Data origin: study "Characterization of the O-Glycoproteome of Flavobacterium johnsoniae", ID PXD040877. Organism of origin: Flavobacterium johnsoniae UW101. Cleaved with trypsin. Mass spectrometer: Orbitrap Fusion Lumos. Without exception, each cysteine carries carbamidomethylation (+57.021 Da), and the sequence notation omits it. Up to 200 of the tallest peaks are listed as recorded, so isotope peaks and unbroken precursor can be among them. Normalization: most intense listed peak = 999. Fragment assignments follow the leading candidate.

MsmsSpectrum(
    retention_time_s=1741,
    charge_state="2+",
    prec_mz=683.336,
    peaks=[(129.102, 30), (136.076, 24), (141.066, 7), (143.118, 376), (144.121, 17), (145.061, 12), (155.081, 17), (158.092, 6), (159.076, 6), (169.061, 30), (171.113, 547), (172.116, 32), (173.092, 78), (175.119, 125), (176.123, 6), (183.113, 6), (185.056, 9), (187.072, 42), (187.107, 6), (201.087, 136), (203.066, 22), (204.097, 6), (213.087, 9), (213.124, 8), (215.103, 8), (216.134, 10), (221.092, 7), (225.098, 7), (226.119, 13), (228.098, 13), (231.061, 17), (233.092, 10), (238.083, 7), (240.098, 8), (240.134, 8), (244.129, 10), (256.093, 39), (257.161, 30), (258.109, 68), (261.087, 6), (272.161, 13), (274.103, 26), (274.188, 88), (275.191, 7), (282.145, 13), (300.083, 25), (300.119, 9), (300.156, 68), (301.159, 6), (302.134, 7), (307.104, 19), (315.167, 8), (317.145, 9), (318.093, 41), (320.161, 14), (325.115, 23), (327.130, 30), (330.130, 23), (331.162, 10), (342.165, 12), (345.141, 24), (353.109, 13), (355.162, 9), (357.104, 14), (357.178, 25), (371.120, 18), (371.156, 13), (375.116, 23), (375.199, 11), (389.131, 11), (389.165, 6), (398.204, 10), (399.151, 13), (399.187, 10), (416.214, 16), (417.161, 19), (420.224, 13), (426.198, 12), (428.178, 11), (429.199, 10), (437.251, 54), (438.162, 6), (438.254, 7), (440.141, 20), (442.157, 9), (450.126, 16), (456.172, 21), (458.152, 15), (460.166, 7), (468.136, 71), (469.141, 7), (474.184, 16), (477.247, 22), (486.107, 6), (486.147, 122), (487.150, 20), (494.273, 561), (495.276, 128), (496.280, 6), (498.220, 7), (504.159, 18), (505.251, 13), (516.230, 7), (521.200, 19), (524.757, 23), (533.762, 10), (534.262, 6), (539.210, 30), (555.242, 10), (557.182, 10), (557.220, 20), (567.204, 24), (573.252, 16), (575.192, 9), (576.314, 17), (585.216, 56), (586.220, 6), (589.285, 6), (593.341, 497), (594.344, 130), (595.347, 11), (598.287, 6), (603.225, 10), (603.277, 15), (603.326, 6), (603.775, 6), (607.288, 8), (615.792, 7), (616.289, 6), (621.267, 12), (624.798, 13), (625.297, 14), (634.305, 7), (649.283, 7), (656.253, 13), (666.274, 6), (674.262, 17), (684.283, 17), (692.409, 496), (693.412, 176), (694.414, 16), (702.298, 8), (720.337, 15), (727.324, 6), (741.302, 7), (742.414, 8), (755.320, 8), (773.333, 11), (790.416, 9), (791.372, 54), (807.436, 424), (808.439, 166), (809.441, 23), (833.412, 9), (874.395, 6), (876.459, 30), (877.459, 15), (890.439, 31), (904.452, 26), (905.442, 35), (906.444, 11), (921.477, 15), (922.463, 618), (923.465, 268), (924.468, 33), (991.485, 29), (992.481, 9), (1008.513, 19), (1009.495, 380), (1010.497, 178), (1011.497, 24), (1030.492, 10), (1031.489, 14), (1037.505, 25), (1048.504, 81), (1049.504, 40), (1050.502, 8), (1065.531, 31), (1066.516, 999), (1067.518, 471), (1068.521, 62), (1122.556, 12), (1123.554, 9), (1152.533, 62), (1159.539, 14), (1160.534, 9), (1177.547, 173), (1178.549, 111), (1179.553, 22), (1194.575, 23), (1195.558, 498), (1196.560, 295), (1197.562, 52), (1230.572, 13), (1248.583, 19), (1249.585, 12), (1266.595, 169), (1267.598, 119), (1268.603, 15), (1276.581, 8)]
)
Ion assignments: 175.119 y1, 274.188 y2, 437.251 y3, 494.273 y4, 593.341 y5, 692.409 y6, 807.436 y7, 922.463 y8, 1009.495 y9, 505.251 y9^2, 1066.516 y10, 533.762 y10^2, 1195.558 y11, 598.287 y11^2, 1266.595 y12, 171.113 b2, 300.156 b3, 357.178 b4, 674.262 b7, 773.333 b8, 158.092 y1-17, 257.161 y2-17, 420.224 y3-17, 477.247 y4-17, 576.314 y5-17, 790.416 y7-17, 904.452 y8-18, 905.442 y8-17, 991.485 y9-18, 1048.504 y10-18, 524.757 y10-18^2, 1177.547 y11-18, 1248.583 y12-18, 624.798 y12-18^2, 282.145 b3-18, 426.198 b5-18, 656.253 b7-18, 755.320 b8-18, 143.118 a2, 272.161 a3, 145.061 int. GS, 159.076 int. EG-28, 169.061 int. EG-18, 173.092 int. AE-28, 185.056 int. SN[+0.9840]-18, 187.072 int. EG, 187.107 int. DV-28, 201.087 int. AE, 203.066 int. SN[+0.9840], 215.103 int. DV, 221.092 int. GY, 231.061 int. N[+0.9840]D, 240.098 int. AEG-18, 256.093 int. EGS-18, 258.109 int. AEG, 274.103 int. EGS, 300.083 int. SN[+0.9840]D-18, 318.093 int. SN[+0.9840]D, 320.161 int. VGY, 330.130 int. N[+0.9840]DV, 345.141 int. AEGS, 375.116 int. GSN[+0.9840]D, 389.131 int. EGSN[+0.9840], 417.161 int. SN[+0.9840]DV, 429.199 int. N[+0.9840]DVV, 136.076 immonium Y, 144.121 a2 iso1, 172.116 b2 iso1, 176.123 y1 iso1, 275.191 y2 iso1, 301.159 b3 iso1, 438.254 y3 iso1, 495.276 y4 iso1, 496.280 y4 iso2, 534.262 y10^2 iso1, 594.344 y5 iso1, 595.347 y5 iso2, 625.297 y12-18^2 iso1, 693.412 y6 iso1, 694.414 y6 iso2, 808.439 y7 iso1, 809.441 y7 iso2, 906.444 y8-17 iso1, 923.465 y8 iso1, 924.468 y8 iso2, 992.481 y9-18 iso1, 1010.497 y9 iso1, 1011.497 y9 iso2, 1049.504 y10-18 iso1, 1050.502 y10-18 iso2, 1067.518 y10 iso1, 1068.521 y10 iso2, 1178.549 y11-18 iso1, 1179.553 y11-18 iso2, 1196.560 y11 iso1, 1197.562 y11 iso2, 1249.585 y12-18 iso1, 1267.598 y12 iso1, 1268.603 y12 iso2
Call: VAEGSN[+0.9840]DVVGYVR - very high
Cleavages seen: 12 of 12
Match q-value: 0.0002
Neutral mass: 1364.657 Da
Order not shown by the fragments: none